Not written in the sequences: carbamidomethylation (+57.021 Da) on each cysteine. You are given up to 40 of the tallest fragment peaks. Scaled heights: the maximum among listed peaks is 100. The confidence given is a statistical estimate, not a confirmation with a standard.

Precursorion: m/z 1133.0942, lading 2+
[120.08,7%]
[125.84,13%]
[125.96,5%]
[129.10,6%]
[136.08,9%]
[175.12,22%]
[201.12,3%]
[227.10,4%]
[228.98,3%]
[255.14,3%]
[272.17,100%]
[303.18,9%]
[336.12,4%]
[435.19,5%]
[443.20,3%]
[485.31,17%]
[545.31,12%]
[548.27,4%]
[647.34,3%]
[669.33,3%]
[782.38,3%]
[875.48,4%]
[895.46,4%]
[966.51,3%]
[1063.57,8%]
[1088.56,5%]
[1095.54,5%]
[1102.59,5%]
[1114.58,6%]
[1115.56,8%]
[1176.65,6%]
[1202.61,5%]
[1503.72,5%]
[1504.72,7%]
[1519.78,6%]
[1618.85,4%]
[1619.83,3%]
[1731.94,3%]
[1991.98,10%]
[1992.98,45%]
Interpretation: GYDVVLVDDIISTGGTLVEATK
Reliability: 0.90
PTMs: none
Formula: C100H165N23O36
Intensity explained: 15%
Backbone bonds with an ion: 8 of 21
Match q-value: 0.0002
Observed mass: 2264.174 Da
Residues the ladder does not order: G1-D3, D8-I10, S12-T13, G14-K22
What each peak is: 136.08 imm. Y; 1063.57 y11; 1176.65 y12; 1519.78 y15; 129.10 y1-H2O; 435.19 b4; 1618.85 y16; 336.12 b3; 875.48 y9; 647.34 b6; 1731.94 y17

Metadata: Recorded for this sample: organism: Metallosphaera javensis; material: whole cells; treatment: none (host monoculture). The peptides result from digestion with trypsin. Fragmentation: HCD; instrument: Orbitrap Exploris 480.